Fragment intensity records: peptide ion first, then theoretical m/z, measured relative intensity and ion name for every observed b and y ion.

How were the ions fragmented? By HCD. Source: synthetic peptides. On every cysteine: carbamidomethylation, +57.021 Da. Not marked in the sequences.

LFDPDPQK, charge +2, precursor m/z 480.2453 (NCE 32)
[372.224 1.00] (y3),
[584.304 0.87] (y5),
[699.331 0.30] (y6),
[261.160 0.17] (b2),
[846.399 0.13] (y7),
[376.187 0.10] (b3),
[487.251 0.07] (y4),
[147.113 0.04] (y1),
[292.656 0.04] (y5 2+),
[275.171 0.03] (y2),
[244.129 0.02] (y4 2+)

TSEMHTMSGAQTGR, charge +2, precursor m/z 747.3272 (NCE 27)
[908.425 1.00] (y9),
[523.246 0.62] (y10 2+),
[807.378 0.62] (y8),
[586.229 0.38] (b5),
[588.766 0.38] (y11 2+),
[676.337 0.38] (y7),
[1045.484 0.38] (y10),
[318.130 0.25] (b3),
[653.287 0.25] (y12 2+),
[687.277 0.25] (b6)

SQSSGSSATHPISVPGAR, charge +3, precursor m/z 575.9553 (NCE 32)
[755.884 1.00] (y16 2+),
[796.468 0.79] (y8),
[216.098 0.49] (b2),
[712.368 0.34] (y15 2+),
[668.852 0.23] (y14 2+),
[400.230 0.19] (y4),
[586.331 0.13] (y6),
[933.526 0.12] (y9),
[467.267 0.09] (y9 2+),
[596.825 0.08] (y12 2+),
[640.341 0.08] (y13 2+),
[303.130 0.07] (b3),
[398.737 0.07] (y8 2+),
[1034.574 0.06] (y10),
[699.415 0.05] (y7),
[175.119 0.04] (y1),
[553.309 0.04] (y11 2+),
[499.299 0.03] (y5),
[517.791 0.03] (y10 2+),
[1105.611 0.02] (y11),
[1192.643 0.01] (y12),
[1336.697 0.01] (y14)

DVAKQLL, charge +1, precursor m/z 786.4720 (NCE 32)
[542.293 1.00] (b5),
[655.377 0.65] (b6),
[215.103 0.42] (b2),
[501.340 0.39] (y4),
[414.235 0.33] (b4),
[286.140 0.26] (b3),
[572.377 0.19] (y5),
[132.102 0.11] (y1),
[373.245 0.09] (y3),
[671.445 0.04] (y6),
[245.186 0.02] (y2)